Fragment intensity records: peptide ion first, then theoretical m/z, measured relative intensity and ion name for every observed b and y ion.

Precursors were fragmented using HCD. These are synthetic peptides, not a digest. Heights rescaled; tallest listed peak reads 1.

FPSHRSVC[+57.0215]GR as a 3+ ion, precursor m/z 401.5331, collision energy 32
175.12: 0.040 <y1+>
232.14: 0.020 <y2+>
245.13: 0.020 <b2+>
367.69: 0.040 <y6++>
392.17: 0.040 <y3+>
436.22: 0.250 <y7++>
479.74: 1.000 <y8++>
491.24: 0.020 <y4+>
528.26: 0.780 <y9++>
578.27: 0.090 <y5+>

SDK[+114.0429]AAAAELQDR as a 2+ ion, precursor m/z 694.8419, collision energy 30
175.12: 0.100 <y1+>
203.07: 0.010 <b2+>
290.15: 0.050 <y2+>
418.20: 0.080 <y3+>
445.20: 0.320 <b3+>
516.24: 0.260 <b4+>
531.29: 0.160 <y4+>
587.28: 0.160 <b5+>
593.81: 0.260 <y10++>
651.33: 0.020 <y11++>
658.32: 0.110 <b6+>
660.33: 0.210 <y5+>
729.35: 0.050 <b7+>
731.37: 0.500 <y6+>
802.41: 0.660 <y7+>
858.40: 0.030 <b8+>
873.44: 1.000 <y8+>
944.48: 0.810 <y9+>
971.48: 0.020 <b9+>
1186.62: 0.020 <y10+>

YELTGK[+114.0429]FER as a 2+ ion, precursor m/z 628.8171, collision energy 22
175.12: 0.080 <y1+>
293.11: 0.960 <b2+>
304.16: 0.060 <y2+>
406.20: 0.250 <b3+>
426.22: 0.030 <y6++>
451.23: 0.110 <y3+>
482.76: 0.560 <y7++>
507.24: 0.150 <b4+>
547.29: 0.150 <y8++>
693.37: 0.090 <y4+>
750.39: 0.550 <y5+>
806.40: 0.090 <b6+>
851.44: 0.810 <y6+>
953.47: 0.040 <b7+>
964.52: 1.000 <y7+>
1082.52: 0.080 <b8+>
1093.56: 0.080 <y8+>

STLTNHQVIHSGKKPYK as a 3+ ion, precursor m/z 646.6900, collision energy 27
147.11: 0.182 <y1+>
189.09: 0.318 <b2+>
302.17: 0.091 <b3+>
403.22: 0.091 <b4+>
407.23: 0.182 <y3+>
472.77: 0.409 <y8++>
529.31: 0.091 <y9++>
566.30: 0.364 <b10++>
609.81: 0.136 <b11++>
642.87: 0.091 <y11++>
711.40: 0.318 <y12++>
720.44: 0.136 <y6+>
766.42: 0.182 <b14++>
768.43: 0.273 <y13++>
782.38: 0.091 <b7+>
807.47: 0.273 <y7+>
818.95: 1.000 <y14++>
875.49: 0.591 <y15++>
881.45: 0.136 <b8+>
896.48: 0.182 <b16++>
944.53: 0.273 <y8+>
994.53: 0.182 <b9+>
1057.62: 0.091 <y9+>

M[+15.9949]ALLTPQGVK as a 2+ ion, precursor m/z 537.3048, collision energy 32
147.11: 0.080 <y1+>
219.08: 0.690 <b2+>
246.18: 0.020 <y2+>
303.20: 0.130 <y3+>
332.16: 0.740 <b3+>
431.26: 0.040 <y4+>
445.25: 0.040 <b4+>
528.31: 0.960 <y5+>
546.30: 0.020 <b5+>
629.36: 0.700 <y6+>
742.45: 1.000 <y7+>
855.53: 0.690 <y8+>
926.57: 0.180 <y9+>

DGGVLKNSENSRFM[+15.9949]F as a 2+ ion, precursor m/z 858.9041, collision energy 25
230.08: 0.161 <b3+>
313.12: 0.046 <y2+>
329.15: 0.552 <b4+>
442.23: 0.230 <b5+>
460.19: 0.057 <y3+>
570.32: 0.057 <b6+>
616.29: 0.046 <y4+>
629.31: 0.046 <b12++>
638.29: 0.287 <y10++>
684.37: 0.126 <b7+>
694.84: 0.425 <y11++>
702.85: 0.069 <b13++>
703.32: 0.080 <y5+>
744.37: 0.069 <y12++>
771.40: 0.046 <b8+>
772.88: 0.103 <y13++>
776.36: 0.253 <b14++>
801.39: 1.000 <y14++>
817.37: 0.115 <y6+>
900.44: 0.080 <b9+>
946.41: 0.080 <y7+>
1014.49: 0.034 <b10+>
1033.44: 0.207 <y8+>
1147.48: 0.609 <y9+>
1257.62: 0.034 <b12+>
1275.58: 0.218 <y10+>
1388.66: 0.103 <y11+>

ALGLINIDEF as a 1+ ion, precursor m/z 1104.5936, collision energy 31
185.13: 0.150 <b2+>
242.15: 0.790 <b3+>
355.23: 1.000 <b4+>
410.16: 0.050 <y3+>
468.32: 0.260 <b5+>
523.24: 0.070 <y4+>
582.36: 0.390 <b6+>
637.28: 0.090 <y5+>
695.45: 0.210 <b7+>

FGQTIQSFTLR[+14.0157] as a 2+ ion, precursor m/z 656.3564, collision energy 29
189.13: 0.080 <y1+>
205.10: 0.100 <b2+>
302.22: 0.050 <y2+>
333.16: 0.250 <b3+>
383.22: 0.020 <y6++>
403.27: 0.100 <y3+>
434.20: 0.160 <b4+>
547.29: 0.050 <b5+>
550.33: 0.150 <y4+>
554.31: 0.010 <y9++>
637.37: 0.530 <y5+>
765.43: 1.000 <y6+>
878.51: 0.480 <y7+>
979.56: 0.610 <y8+>
1107.62: 0.010 <y9+>
1164.64: 0.060 <y10+>

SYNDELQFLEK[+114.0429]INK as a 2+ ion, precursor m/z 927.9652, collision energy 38
147.11: 0.230 <y1+>
251.10: 0.620 <b2+>
261.16: 1.000 <y2+>
365.15: 0.150 <b3+>
374.24: 0.440 <y3+>
480.17: 0.370 <b4+>
609.22: 0.140 <b5+>
616.38: 0.710 <y4+>
722.30: 0.060 <b6+>
745.42: 0.730 <y5+>
858.50: 0.440 <y6+>
1005.57: 0.550 <y7+>
1133.63: 0.240 <y8+>
1246.72: 0.160 <y9+>
1375.76: 0.040 <y10+>

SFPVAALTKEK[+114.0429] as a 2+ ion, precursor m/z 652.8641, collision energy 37
235.11: 0.170 <b2+>
261.16: 0.180 <y1+>
332.16: 0.130 <b3+>
390.20: 0.160 <y2+>
431.23: 0.020 <b4+>
502.27: 0.020 <b5+>
518.29: 0.540 <y3+>
535.81: 0.070 <y9++>
619.34: 0.630 <y4+>
732.43: 0.400 <y5+>
803.46: 0.480 <y6+>
874.50: 1.000 <y7+>
973.57: 0.250 <y8+>
1070.62: 0.160 <y9+>

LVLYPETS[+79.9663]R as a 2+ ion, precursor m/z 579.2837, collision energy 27
175.12: 0.050 <y1+>
213.16: 0.800 <b2+>
326.24: 0.550 <b3+>
335.13: 0.200 <y5++>
342.12: 0.010 <y2+>
416.67: 0.050 <y6++>
443.16: 0.020 <y3+>
473.21: 0.020 <y7++>
489.31: 0.060 <b4+>
669.26: 1.000 <y5+>
832.32: 0.340 <y6+>
945.41: 0.560 <y7+>
1044.48: 0.030 <y8+>

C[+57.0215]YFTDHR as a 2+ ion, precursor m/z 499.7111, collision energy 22
175.12: 0.080 <y1+>
312.18: 0.600 <y2+>
324.10: 0.450 <b2+>
338.16: 0.050 <y5++>
419.70: 0.070 <y6++>
427.20: 0.080 <y3+>
471.17: 0.170 <b3+>
528.25: 0.330 <y4+>
572.22: 0.030 <b4+>
675.32: 1.000 <y5+>
687.24: 0.180 <b5+>
824.30: 0.030 <b6+>
838.38: 0.070 <y6+>